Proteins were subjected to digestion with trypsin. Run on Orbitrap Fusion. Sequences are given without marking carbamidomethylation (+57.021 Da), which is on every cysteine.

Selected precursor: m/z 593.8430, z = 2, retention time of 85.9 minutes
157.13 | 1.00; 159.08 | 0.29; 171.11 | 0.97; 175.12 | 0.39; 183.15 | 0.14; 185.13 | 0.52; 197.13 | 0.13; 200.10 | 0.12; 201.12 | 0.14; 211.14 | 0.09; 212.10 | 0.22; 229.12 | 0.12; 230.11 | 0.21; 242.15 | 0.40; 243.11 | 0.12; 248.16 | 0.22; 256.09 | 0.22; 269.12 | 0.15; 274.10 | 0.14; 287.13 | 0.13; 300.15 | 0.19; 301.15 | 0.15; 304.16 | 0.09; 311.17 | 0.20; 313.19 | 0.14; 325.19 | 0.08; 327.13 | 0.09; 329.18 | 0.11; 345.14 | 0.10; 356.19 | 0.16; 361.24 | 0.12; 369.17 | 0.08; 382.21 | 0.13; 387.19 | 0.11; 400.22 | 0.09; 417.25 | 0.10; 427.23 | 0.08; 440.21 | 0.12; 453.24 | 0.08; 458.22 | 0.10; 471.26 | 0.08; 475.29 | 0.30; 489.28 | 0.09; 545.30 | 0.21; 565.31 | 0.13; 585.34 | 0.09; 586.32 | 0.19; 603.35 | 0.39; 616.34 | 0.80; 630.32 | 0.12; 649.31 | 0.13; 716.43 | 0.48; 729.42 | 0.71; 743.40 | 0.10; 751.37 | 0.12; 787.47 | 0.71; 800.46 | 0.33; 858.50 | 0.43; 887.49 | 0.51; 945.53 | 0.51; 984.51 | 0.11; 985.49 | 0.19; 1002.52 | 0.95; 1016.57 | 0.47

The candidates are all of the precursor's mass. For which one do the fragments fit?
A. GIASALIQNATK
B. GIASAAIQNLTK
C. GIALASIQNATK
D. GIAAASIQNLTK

It is B, GIASAAIQNLTK.

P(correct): 99%
Peak annotations:
171.11,b2
212.10,int. ASA-H2O
230.11,int. ASA
242.15,b3
248.16,y2
301.15,int. ASAA
311.17,b4-H2O
313.19,int. AIQ
329.18,b4
356.19,int. IQN
361.24,y3
382.21,b5-H2O
400.22,b5
427.23,int. AIQN
453.24,b6-H2O
471.26,b6
475.29,y4
586.32,y5-NH3
603.35,y5
716.43,y6
787.47,y7
858.50,y8
945.53,y9
1016.57,y10
Probable second peptide in the scan: ALDSALAQIER (2+), giving y1 175.12, b2 185.13, b3 300.15, b4 387.19, y3 417.25, y4 545.30, y5 616.34, y6 729.42, y7 800.46, y8 887.49, y9 1002.52